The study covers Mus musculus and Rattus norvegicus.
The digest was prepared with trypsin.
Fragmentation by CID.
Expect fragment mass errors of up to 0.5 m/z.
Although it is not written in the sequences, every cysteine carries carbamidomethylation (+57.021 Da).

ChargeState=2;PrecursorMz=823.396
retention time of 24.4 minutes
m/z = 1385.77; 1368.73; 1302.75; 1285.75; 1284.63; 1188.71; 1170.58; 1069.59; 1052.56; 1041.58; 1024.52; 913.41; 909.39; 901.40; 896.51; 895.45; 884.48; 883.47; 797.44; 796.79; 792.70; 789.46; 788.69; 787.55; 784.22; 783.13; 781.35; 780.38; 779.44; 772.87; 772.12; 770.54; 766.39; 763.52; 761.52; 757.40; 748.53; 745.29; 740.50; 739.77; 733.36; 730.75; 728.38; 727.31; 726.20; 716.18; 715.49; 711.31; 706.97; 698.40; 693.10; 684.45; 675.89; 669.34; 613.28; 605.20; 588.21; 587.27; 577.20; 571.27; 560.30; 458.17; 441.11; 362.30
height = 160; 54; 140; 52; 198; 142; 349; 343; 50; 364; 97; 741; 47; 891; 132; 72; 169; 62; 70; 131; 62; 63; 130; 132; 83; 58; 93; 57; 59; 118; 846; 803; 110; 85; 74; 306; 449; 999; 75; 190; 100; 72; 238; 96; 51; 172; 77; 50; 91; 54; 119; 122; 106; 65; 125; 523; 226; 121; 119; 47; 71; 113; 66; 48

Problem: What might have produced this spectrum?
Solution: NTQNFKPAPATNTQN (prob. 99%)

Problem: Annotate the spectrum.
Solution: y3+ = 362.30, y5+ = 577.20, y7+ = 745.29, y9+ = 913.41, y10+ = 1041.58, y11+ = 1188.71, y12+ = 1302.75, y14++ = 766.39, b4+ = 458.17, b5+ = 605.20, b6+ = 733.36, b8+ = 901.40, b10+ = 1069.59, b11+ = 1170.58, b12+ = 1284.63, b13+ = 1385.77, y5-NH3+ = 560.30, y7-H2O+ = 727.31, y7-NH3+ = 728.38, y9-H2O+ = 895.45, y9-NH3+ = 896.51, y10-NH3+ = 1024.52, y13-H2O++ = 706.97, b4-NH3+ = 441.11, b5-H2O+ = 587.27, b5-NH3+ = 588.21, b6-H2O+ = 715.49, b8-H2O+ = 883.47, b8-NH3+ = 884.48, b10-NH3+ = 1052.56, b13-NH3+ = 1368.73, b14++ or y14-H2O++ = 757.40, b12+ isotope = 1285.75

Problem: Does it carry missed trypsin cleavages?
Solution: Zero.

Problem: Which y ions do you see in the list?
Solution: y3, y5, y7, y9, y10, y11, y12 and y14.

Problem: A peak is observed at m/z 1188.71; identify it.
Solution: The peak at m/z 1188.71 is y11+: the last 11 residues (FKPAPATNTQN), charge 1+.